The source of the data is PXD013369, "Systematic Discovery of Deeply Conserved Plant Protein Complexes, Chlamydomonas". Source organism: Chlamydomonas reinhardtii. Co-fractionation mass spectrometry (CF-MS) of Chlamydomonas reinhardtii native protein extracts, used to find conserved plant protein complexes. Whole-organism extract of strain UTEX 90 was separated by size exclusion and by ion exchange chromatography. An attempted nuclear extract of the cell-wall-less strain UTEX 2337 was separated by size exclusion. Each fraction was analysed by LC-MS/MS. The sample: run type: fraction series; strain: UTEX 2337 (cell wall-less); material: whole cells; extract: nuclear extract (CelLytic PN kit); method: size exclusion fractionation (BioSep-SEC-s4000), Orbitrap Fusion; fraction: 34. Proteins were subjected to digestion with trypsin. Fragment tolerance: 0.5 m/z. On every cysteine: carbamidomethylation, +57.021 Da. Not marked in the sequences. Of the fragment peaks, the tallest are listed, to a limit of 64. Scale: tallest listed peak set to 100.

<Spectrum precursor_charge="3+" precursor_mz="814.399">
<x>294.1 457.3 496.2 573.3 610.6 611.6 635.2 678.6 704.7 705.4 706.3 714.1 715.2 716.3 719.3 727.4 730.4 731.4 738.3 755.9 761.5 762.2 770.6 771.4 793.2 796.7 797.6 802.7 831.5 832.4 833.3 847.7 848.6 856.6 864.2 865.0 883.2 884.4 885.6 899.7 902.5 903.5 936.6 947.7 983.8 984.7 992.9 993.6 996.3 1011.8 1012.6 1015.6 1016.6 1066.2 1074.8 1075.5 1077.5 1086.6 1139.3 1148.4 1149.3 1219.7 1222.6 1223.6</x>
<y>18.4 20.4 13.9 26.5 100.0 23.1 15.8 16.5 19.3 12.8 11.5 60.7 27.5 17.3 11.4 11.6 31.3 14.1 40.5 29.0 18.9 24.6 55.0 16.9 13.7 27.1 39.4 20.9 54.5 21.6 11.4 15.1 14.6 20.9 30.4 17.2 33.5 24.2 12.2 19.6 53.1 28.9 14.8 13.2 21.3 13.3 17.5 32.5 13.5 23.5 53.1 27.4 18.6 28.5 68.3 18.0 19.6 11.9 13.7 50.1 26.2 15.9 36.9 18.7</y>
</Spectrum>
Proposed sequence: SAPAAGAKPSTATDEAIATCLYFK
How sure: firm
Elemental formula: C107H169N27O36S
Calculated mass: 2440.1944 Da
Share of listed intensity explained: 40%
Cleavages seen: 10 of 23
Protein's organism: Chlamydomonas reinhardtii
Measured neutral mass: 2440.175 Da
Termini: one end was not made by the enzyme
Residues the ladder does not order: S1-S10, T11-E15
Ions assigned: y2 = 294.1; y3 = 457.3; b15^2 = 678.6; b16^2 = 714.1; y5 = 730.4; y5 13C = 731.4; b17^2 = 770.6; y14^2 = 802.7; y6 = 831.5; y6 13C = 832.4; b19-18^2 = 847.7; b19^2 = 856.6; y7 = 902.5; y7 13C = 903.5; b20^2 = 936.6; b21^2 = 992.9; y8 = 1015.6; y8 13C = 1016.6; b22^2 = 1074.8; y9 = 1086.6; b23-18^2 = 1139.3; b23^2 = 1148.4